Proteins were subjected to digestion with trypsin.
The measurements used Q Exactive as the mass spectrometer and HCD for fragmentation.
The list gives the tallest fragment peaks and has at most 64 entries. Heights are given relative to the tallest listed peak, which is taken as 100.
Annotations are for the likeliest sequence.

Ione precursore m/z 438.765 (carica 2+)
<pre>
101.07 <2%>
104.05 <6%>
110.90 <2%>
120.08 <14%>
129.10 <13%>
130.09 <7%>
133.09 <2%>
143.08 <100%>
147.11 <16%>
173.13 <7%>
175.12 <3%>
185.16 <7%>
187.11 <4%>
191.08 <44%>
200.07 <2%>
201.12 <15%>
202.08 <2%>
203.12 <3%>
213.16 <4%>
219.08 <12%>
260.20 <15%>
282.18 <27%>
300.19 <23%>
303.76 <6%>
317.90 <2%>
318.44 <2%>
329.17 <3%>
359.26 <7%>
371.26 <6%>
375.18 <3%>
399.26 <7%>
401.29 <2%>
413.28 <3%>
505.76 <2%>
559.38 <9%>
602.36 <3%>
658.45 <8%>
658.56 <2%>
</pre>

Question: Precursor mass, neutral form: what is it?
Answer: Computed: 875.515 Da. Method: (m/z − 1.00728) × 2.

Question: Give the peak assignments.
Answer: y1 at 147.11, y2 at 260.20, y3 at 359.26, y5 at 559.38, y6 at 658.45, b2 at 219.08, y1-H2O at 129.10, y1-NH3 at 130.09, a2 at 191.08, internal VSL-H2O at 282.18, internal VSL at 300.19, internal VSLV at 399.26, internal SLVI at 413.28, imm(M) at 104.05

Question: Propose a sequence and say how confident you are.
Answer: SMVSLVIK, 0.99